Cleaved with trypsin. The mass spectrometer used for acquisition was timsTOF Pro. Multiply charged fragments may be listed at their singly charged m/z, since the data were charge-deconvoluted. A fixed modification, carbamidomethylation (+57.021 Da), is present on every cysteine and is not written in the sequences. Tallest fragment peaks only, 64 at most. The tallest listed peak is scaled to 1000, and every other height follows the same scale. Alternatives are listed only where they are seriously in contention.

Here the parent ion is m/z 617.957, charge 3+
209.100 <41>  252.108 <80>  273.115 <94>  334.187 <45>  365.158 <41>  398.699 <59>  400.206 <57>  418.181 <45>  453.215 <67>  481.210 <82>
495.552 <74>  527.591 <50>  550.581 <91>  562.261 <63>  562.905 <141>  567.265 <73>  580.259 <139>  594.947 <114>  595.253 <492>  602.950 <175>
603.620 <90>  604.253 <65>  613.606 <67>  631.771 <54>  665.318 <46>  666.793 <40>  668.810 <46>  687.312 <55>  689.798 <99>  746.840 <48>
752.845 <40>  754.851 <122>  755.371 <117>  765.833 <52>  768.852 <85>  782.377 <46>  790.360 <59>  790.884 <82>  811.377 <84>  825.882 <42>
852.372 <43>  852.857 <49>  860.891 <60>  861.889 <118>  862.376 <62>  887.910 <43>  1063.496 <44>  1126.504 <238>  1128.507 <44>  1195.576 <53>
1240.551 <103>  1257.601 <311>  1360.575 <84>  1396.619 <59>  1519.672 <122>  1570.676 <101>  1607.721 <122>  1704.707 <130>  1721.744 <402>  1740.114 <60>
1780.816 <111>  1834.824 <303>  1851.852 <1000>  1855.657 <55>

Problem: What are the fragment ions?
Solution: 273.115: b3 | 453.215: a5 | 481.210: b5 | 595.253: b6 | 631.771: b12++ | 687.312: b13-NH3++ | 754.851: y13++ | 790.360: y14++ | 852.372: b16-NH3++ | 860.891: b16++ | 1063.496: y9 | 1240.551: y11-NH3 | 1257.601: y11 | 1519.672: b14 | 1780.816: y16 | 1851.852: p

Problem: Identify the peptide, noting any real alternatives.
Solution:
1. ASNAHNPPSDRDKESNI, probability 0.99

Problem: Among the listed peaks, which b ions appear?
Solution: b3, b5, b6, b12, b14 and b16.